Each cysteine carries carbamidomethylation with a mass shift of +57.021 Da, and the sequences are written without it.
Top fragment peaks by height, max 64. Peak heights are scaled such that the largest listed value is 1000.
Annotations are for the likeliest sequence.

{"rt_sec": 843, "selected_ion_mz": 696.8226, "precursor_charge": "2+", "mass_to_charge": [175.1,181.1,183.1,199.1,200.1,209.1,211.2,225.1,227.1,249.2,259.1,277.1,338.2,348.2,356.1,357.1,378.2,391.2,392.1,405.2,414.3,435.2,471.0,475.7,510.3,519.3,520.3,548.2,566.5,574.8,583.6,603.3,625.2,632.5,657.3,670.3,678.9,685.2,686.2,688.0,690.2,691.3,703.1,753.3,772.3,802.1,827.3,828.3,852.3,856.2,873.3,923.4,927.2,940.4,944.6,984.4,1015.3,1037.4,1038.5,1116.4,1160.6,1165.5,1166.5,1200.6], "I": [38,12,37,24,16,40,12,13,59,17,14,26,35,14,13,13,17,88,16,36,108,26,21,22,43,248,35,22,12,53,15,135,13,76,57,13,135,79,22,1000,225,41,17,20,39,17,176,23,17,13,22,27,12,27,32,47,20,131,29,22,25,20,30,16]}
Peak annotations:
ion	m/z
y(1) +R	175.1
y(3) +SE	391.2
y(5) +PD	603.3
y(6) +S	690.2
y(7) +H	827.3
y(7)²⁺	414.3
y(8) +L	940.4
y(9) +P	1037.4
y(9)²⁺	519.3
y(10) +E	1166.5
y(11)²⁺ +P	632.5
b(2) +EP	227.1
b(3) +E	356.1
y(8)-NH3	923.4
b(2)-H2O	209.1
b(3)-H2O	338.2
b(4)-H2O	435.2
b(5)-H2O	548.2
b(6)-H2O	685.2
b(7)-H2O	772.3
b(9)-H2O	984.4
a(2)	199.1
precursor-H2O²⁺	688.0
y(3) isotope	392.1
b(6)-H2O isotope	686.2
y(6) isotope	691.3
y(7) isotope	828.3
y(9) isotope	1038.5
Ranking:
#1 EPEPLHSPDSER [secure]
Modifications: none
Bond coverage: 9 of 11
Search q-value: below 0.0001
Protein match: Ral GTPase-activating protein subunit alpha-1 (RALGAPA1, Q6GYQ0)
Residues: 1472-1483
Residues the ladder does not order: P8-D9, S10-E11

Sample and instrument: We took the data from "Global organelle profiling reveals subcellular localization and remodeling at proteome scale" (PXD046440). The study covers Homo sapiens and Human coronavirus OC43. Sample conditions: strain: HEK293; material: cells. The peptides result from digestion with trypsin. Spectra were acquired by HCD fragmentation; the instrument was Orbitrap Fusion Lumos. Expect fragment mass errors of up to 0.5 m/z.